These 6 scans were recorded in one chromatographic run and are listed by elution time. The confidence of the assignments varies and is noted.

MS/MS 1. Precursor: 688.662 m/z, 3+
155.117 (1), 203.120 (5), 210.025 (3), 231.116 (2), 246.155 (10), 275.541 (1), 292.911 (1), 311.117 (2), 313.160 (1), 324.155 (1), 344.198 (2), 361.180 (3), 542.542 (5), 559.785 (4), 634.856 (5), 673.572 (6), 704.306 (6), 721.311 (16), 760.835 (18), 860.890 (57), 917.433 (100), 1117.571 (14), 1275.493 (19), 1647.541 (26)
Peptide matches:
1. VMLSLGGGVGSYSLSSADDAR with a sodium ion in place of a proton (+21.982 Da); the site is not settled	0.40
Fragment assignments: a2 at 203.120, b2 at 231.116, y2 at 246.155, b3 at 344.198, y3 at 361.180, y16 2+ at 760.835, y18 2+ at 860.890, y19 2+ at 917.433

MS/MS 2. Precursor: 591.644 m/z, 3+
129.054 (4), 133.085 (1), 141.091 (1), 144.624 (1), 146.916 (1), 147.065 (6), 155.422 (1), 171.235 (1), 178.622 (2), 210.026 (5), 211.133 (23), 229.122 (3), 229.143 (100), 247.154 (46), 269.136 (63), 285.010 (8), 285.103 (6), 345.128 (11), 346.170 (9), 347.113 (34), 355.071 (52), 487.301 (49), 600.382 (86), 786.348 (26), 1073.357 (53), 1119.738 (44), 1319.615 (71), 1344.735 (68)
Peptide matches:
1. IC[+57.0215]PGVVSC[+57.0215]ADILAVAAR picked at isotope +1	0.35
Fragment assignments: y5 at 487.301, y6 at 600.382, y13 at 1344.735

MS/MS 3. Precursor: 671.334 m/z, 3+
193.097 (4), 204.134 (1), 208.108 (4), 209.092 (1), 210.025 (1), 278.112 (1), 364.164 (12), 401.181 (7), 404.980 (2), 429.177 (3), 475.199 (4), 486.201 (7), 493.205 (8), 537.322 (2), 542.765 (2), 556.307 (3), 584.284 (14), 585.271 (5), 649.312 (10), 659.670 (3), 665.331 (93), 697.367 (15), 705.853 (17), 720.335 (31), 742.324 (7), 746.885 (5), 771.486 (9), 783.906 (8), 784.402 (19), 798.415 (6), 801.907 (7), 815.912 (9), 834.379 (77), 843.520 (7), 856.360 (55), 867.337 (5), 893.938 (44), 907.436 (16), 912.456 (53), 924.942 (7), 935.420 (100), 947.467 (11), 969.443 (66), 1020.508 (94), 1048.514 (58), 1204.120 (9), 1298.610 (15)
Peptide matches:
1. QPGYGVITNIINGGIEC[+57.0215]GK, carrying a sodium ion in place of a proton (+21.982 Da) at an undetermined site	0.90
Fragment assignments: y2 at 204.134, b2-H2O at 208.108, b2-NH3 at 209.092, internal GYG at 278.112, y3 at 364.164, b4-NH3 at 429.177, b5-NH3 at 486.201, b6-H2O at 584.284, b6-NH3 at 585.271, y12 2+ at 649.312, prec-H2O 3+ at 665.331, b7-H2O at 697.367, y13 2+ at 705.853, y7 at 742.324, y14-NH3 2+ at 746.885, y15 2+ at 783.906, b8-H2O at 798.415, y8 at 856.360, y17 2+ at 893.938, b9-H2O at 912.456, y9 at 969.443

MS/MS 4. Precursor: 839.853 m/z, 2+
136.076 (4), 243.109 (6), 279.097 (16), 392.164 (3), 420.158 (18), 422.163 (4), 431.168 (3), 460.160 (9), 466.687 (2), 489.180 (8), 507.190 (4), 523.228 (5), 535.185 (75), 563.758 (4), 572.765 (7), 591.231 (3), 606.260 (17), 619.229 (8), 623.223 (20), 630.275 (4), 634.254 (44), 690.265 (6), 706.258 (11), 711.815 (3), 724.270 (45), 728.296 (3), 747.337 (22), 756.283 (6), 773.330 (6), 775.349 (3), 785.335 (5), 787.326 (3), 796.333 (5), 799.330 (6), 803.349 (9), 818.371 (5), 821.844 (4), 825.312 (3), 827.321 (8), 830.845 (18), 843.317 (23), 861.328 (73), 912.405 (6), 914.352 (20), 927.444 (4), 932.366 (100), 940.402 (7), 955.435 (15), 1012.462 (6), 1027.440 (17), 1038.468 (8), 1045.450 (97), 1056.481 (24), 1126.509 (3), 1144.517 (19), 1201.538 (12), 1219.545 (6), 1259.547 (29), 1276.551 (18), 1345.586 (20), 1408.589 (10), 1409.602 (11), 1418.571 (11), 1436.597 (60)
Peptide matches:
1. C[+39.9949]LYDVLAHTYGC[+57.0215]HS	0.75
Fragment assignments: imm. Y at 136.076, y2 at 243.109, internal YD at 279.097, a3 at 392.164, b3 at 420.158, y7-H2O 2+ at 422.163, y7 2+ at 431.168, y4 at 460.160, y8 2+ at 466.687, a4 at 507.190, y9 2+ at 523.228, b4 at 535.185, y10-H2O 2+ at 563.758, y10 2+ at 572.765, a5 at 606.260, y5 at 623.223, y11 2+ at 630.275, b5 at 634.254, y6-H2O at 706.258, y6 at 724.270, b6 at 747.337, b13 2+ at 787.326, b7 at 818.371, prec-H2O 2+ at 830.845, y7-H2O at 843.317, y7 at 861.328, y8-H2O at 914.352, a8 at 927.444, y8 at 932.366, b8 at 955.435, y9-H2O at 1027.440, b9-H2O at 1038.468, y9 at 1045.450, b9 at 1056.481, y10-H2O at 1126.509, y10 at 1144.517, b10-H2O at 1201.538, b10 at 1219.545, y11 at 1259.547, b12 at 1436.597

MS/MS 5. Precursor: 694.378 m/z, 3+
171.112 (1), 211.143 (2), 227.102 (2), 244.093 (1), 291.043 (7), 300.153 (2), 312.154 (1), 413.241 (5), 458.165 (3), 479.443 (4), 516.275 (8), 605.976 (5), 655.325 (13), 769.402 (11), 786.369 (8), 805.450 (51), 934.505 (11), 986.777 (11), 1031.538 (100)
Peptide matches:
1. AVELINEPLAPEVTLDMVK	0.90
Matched intensity: 84%
Bonds covered: 7 of 18
Termini: one end was not made by the enzyme
Fragment assignments: b2 at 171.112, internal PL at 211.143, internal EP at 227.102, internal NE at 244.093, b3 at 300.153, b4 at 413.241, y9 2+ at 516.275, internal PEVTLD at 655.325, b7 at 769.402, y7 at 805.450, y8 at 934.505, y9 at 1031.538

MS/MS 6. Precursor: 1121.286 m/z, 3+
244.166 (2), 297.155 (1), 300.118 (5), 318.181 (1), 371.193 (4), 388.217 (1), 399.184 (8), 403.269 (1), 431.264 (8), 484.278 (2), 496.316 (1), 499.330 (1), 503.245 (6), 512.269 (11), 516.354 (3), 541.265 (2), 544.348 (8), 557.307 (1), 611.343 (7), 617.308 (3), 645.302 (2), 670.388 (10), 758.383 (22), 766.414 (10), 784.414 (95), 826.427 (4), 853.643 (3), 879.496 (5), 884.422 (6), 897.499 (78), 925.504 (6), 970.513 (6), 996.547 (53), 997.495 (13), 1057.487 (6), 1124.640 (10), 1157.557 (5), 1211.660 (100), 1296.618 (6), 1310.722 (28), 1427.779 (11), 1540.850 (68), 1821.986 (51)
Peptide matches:
1. IFLGLPAAPGAAGSGFIPSDVLVSQVLPAIN[+0.9840]GSPK	0.90
Matched intensity: 77%
Bonds covered: 12 of 34
Fragment assignments: y2 at 244.166, internal AAPG at 297.155, internal PSD at 300.118, internal FLG at 318.181, y4-NH3 at 371.193, y4 at 388.217, internal PSDV at 399.184, a4 at 403.269, b4 at 431.264, y5 at 503.245, internal PSDVL at 512.269, a5 at 516.354, b5 at 544.348, internal PSDVLV at 611.343, y8-H2O at 766.414, y8 at 784.414, y9-H2O at 879.496, y9 at 897.499, y11 at 1124.640, y12 at 1211.660, y13 at 1310.722, b16 at 1427.779, b17 at 1540.850, y18 at 1821.986

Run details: Peptides were produced with trypsin as the protease. Instrument for these spectra: Q Exactive.